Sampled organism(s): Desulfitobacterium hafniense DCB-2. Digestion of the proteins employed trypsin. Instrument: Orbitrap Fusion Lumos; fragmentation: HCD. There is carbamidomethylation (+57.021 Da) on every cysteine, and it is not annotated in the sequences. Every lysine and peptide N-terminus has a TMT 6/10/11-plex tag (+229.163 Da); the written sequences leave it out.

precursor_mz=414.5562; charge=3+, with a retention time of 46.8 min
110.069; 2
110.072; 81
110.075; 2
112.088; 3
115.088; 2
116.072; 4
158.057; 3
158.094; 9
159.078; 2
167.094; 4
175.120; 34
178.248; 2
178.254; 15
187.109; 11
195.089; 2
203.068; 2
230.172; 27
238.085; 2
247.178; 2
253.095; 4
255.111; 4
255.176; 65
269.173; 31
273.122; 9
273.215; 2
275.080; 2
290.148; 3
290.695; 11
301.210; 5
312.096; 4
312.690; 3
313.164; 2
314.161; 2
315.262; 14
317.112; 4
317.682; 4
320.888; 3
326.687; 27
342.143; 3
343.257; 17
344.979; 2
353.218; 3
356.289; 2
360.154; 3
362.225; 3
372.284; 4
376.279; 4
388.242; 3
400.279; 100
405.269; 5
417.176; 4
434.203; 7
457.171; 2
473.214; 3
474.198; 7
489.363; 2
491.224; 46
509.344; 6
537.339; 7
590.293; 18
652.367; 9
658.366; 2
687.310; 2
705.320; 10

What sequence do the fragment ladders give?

The precursor has m/z 414.5562 and charge 3+, which gives a neutral mass of 1240.647 Da.

y fragments, read from the C-terminus, starting with one water and one proton (19.018):
y1 175.120: +156.102 = R
y2 290.148: +115.028 = D
y4 434.203: +144.055 = possibly G + S (order not shown)
y5 491.224: +57.021 = G
y6 590.293: +99.069 = V
y7 705.320: +115.027 = D
What is left from the last y ion to MH+: 536.33 = residues not identified by this step

b series, reading in from the N-terminus, initial value a proton (1.007):
b1 343.257: +342.250 = L/I with the terminal +229.16
b2 400.279: +57.022 = G
b3 537.339: +137.060 = H
b4 652.367: +115.028 = D

That gives LGHDVG<gap 144.055>DR; these steps do not settle the rest. L = Leu or Ile.

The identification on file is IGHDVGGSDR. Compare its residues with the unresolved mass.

GS accounts for the 144.055 gap (calc. 144.053).
The peptide's calculated mass is 1240.636 Da.

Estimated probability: 0.99
Ions assigned: 175.120 = y1, 290.148 = y2, 434.203 = y4, 491.224 = y5, 590.293 = y6, 705.320 = y7, 343.257 = b1, 400.279 = b2, 537.339 = b3, 269.173 = b3²⁺, 652.367 = b4, 326.687 = b4²⁺, 158.094 = y1-NH3, 273.122 = y2-NH3, 360.154 = y3-NH3, 417.176 = y4-NH3, 473.214 = y5-H2O, 474.198 = y5-NH3, 687.310 = y7-H2O, 317.682 = b4-H2O²⁺, 315.262 = a1, 372.284 = a2, 509.344 = a3, 167.094 = internal GH-CO, 195.089 = internal GH, 203.068 = internal SD, 253.095 = internal HD, 317.112 = internal GGSD, 110.072 = immonium H, 112.088 = immonium R-NH3, 230.172 = intact tag